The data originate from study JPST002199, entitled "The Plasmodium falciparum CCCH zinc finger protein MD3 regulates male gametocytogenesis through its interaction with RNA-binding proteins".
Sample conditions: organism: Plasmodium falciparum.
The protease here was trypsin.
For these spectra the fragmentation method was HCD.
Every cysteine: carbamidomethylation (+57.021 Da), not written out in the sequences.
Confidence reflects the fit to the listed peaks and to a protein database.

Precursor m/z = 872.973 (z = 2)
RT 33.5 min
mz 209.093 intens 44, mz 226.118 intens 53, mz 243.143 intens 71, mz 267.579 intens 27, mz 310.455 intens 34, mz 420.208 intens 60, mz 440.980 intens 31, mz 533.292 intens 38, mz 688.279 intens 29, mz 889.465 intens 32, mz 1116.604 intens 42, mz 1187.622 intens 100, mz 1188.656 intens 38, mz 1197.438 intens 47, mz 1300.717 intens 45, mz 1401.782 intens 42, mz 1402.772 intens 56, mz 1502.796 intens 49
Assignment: NKTTIANINELIEGSK
Match probability: 0.99
Modified residues: none
Elemental formula: C74H129N21O27
Bond coverage: 8 of 15
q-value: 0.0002
Observed mass: 1743.931 Da
Order not shown by the fragments: N1-K2, N7-I8, N9-L11, E13-K16
Peak assignments: 226.118 [b2-NH3]; 243.143 [b2]; 420.208 [y4]; 533.292 [y5]; 889.465 [y8]; 1116.604 [y10]; 1187.622 [y11]; 1300.717 [y12]; 1401.782 [y13]; 1502.796 [y14]